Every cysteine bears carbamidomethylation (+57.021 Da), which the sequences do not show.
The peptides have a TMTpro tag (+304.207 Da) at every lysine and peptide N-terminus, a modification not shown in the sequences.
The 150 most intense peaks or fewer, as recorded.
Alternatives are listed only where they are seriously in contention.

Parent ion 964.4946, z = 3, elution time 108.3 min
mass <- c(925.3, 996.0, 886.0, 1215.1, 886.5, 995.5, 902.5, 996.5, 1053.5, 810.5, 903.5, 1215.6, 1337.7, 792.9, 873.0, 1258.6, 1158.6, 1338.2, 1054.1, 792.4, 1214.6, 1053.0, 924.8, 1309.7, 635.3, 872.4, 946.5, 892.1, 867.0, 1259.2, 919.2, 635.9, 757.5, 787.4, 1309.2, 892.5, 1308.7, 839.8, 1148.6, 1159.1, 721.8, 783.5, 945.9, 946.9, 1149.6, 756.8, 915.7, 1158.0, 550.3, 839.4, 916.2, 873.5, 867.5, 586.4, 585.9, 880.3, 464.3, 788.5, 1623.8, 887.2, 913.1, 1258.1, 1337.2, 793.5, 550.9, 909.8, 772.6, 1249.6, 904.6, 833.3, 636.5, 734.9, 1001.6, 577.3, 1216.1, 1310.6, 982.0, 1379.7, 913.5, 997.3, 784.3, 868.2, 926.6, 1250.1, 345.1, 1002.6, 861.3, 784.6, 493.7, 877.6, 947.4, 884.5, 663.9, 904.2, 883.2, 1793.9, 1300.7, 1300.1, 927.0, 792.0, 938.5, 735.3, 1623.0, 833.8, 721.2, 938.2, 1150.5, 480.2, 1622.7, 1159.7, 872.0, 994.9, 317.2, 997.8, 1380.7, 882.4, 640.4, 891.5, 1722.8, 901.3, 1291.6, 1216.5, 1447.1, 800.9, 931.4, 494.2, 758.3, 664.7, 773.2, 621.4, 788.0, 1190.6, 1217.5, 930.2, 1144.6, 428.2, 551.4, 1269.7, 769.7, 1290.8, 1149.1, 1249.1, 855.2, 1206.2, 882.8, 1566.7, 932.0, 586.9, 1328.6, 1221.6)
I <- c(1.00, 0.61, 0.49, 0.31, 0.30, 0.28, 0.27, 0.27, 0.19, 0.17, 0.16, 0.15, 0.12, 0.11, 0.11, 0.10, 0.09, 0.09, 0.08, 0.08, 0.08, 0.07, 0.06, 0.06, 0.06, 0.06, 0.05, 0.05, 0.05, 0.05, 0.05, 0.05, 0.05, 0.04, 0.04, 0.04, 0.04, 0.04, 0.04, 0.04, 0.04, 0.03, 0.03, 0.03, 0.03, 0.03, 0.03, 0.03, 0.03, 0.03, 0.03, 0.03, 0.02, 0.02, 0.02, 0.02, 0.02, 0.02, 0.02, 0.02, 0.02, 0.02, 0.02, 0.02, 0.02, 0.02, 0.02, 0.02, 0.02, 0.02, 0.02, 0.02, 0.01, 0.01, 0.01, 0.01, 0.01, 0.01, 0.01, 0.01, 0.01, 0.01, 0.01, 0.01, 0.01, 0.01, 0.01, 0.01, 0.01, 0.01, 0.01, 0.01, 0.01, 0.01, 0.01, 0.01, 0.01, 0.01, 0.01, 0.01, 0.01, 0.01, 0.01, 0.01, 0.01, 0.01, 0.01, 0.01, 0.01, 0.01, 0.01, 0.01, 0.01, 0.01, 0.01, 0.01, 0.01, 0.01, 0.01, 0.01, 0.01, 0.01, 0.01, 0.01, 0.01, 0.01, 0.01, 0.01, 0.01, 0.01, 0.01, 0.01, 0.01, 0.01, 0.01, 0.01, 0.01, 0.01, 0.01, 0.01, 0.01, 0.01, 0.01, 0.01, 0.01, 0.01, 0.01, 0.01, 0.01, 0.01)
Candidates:
- FHGPGWLAVGDAACFVDPLLSTGVT, 0.90
Elemental formula: C127[13C]7H200N30[15N]2O37S
Matched intensity: 28%
Bonds covered: 12 of 24
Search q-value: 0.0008
Organism: Streptomyces formicae
Neutral mass: 2890.462 Da
Peaks accounted for: y5 464.3, b7++ 550.3, b8++ 585.9, b9++ 635.3, y8 787.4, b13++ 792.9, b14++ 872.4, y9 902.5, y9 M+1 903.5, b15++ 945.9, b16++ 996.0, b17++ 1053.5, y11 1148.6, b19++ 1158.6, b20++ 1214.6, b21++ 1258.6, b23++ 1337.7

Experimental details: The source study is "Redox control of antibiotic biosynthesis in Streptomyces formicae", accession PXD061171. Sample source (organism): Streptomyces formicae. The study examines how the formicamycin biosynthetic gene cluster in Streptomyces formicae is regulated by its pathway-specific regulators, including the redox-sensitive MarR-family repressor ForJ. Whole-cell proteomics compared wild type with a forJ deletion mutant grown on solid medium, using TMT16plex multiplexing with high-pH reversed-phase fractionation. The sample: material: whole-cell biomass; medium: SFM agar; time: 5 days growth. Cleaved with trypsin. Note that the data were acquired on Orbitrap Eclipse with CID fragmentation. MS2 resolution: low (0.5 m/z tolerance).